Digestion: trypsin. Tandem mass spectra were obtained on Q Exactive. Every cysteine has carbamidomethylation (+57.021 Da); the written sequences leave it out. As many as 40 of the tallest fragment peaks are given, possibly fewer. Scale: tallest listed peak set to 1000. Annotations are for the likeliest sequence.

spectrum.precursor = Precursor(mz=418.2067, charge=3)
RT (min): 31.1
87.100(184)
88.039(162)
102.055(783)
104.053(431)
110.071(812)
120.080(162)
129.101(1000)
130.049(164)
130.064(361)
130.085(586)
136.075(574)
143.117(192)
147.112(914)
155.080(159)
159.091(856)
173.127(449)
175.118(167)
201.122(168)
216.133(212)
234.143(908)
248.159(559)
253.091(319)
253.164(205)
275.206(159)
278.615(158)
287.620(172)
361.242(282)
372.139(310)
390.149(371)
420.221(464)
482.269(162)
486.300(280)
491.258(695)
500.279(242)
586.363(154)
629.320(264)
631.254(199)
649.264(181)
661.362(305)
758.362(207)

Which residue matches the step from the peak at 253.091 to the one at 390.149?
The match is histidine (H): gap 137.058, residue mass 137.059.

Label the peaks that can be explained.
147.112: y1 +K
234.143: y2 +S
420.221: y3 +W
491.258: y4 +A
661.362: y6 +GL
253.091: b2 +DH
390.149: b3 +H
649.264: b6 +TTG
129.101: y1-H2O
130.085: y1-NH3
216.133: y2-H2O
372.139: b3-H2O
287.620: b5-H2O++
631.254: b6-H2O
88.039: a1
110.071: Imm-H
159.091: Imm-W

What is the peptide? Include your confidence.
DHHTTGLAWSK
Reliability: near certain

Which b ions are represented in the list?
b2, b3 and b6.

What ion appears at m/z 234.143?
m/z 234.143 is y2: the last 2 residues (SK), charge 1+.

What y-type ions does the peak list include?
y1, y2, y3, y4 and y6.

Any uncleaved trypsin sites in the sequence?
Zero.